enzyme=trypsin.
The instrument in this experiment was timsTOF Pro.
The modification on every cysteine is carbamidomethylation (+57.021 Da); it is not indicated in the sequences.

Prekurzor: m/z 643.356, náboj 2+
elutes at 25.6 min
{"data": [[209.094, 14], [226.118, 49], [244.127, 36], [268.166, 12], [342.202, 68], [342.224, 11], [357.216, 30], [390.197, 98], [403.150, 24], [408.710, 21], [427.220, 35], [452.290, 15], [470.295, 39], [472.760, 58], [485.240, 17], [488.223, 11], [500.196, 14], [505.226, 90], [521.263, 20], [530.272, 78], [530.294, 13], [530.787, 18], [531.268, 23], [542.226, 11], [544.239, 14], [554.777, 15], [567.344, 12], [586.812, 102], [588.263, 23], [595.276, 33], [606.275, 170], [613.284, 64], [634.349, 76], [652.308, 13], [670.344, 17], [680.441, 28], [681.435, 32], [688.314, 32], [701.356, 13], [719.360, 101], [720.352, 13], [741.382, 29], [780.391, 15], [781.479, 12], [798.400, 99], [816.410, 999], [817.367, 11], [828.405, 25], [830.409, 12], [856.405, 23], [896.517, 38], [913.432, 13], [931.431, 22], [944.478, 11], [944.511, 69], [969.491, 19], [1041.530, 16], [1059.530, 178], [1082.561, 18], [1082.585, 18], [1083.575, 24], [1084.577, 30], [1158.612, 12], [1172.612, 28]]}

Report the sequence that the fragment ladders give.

The neutral mass is 1284.697 Da for the 2+ precursor at m/z 643.356.

y ions: C-terminus first, starting mass water plus a proton (19.018):
y ion 390.197: +371.179 = residues left unassigned
y ion 505.226: +115.029 = D
y ion 606.275: +101.049 = T
y ion 719.360: +113.085 = L/I
y ion 816.410: +97.050 = P
y ion 944.511: +128.101 = K
y ion 1059.530: +115.019 = D
y ion 1172.612: +113.082 = L/I
The last y ion falls 113.09 short of MH+, which corresponds to L/I

b series, N-terminal end first, starting from the mass of a proton (1.007):
b ion 342.202: +341.195 = residues left unassigned
b ion 470.295: +128.093 = K
b ion 567.344: +97.049 = P
b ion 680.441: +113.097 = L/I
b ion 781.479: +101.038 = T
b ion 896.517: +115.038 = D
b ion 1082.561: +186.044 = residues left unassigned
Gap from the last b ion to MH+ - H2O: 185.13 = a gap, perhaps G + K

Combined: LLDKPLTD[186.044][185.13]. These steps give only the mass of each gap. Any L could be I.

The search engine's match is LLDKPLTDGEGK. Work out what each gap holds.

GE accounts for the 186.044 gap (calc. 186.064).
GK accounts for the 185.13 gap (calc. 185.116).
The whole peptide comes to 1284.693 Da, against 1284.697 measured.

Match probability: 99%
Identified fragments: 390.197 is y(4); 505.226 is y(5); 606.275 is y(6); 719.360 is y(7); 816.410 is y(8); 408.710 is y(8)++; 944.511 is y(9); 472.760 is y(9)++; 1059.530 is y(10); 530.272 is y(10)++; 1172.612 is y(11); 586.812 is y(11)++; 342.202 is b(3); 470.295 is b(4); 567.344 is b(5); 680.441 is b(6); 781.479 is b(7); 896.517 is b(8); 1082.561 is b(10); 588.263 is y(6)-H2O; 701.356 is y(7)-H2O; 798.400 is y(8)-H2O; 1041.530 is y(10)-H2O; 521.263 is y(10)-H2O++; 452.290 is b(4)-H2O; 634.349 is parent-H2O++; 244.127 is int. DK; 357.216 is int. LDK; 427.220 is int. PLTD; 613.284 is int. PLTDGE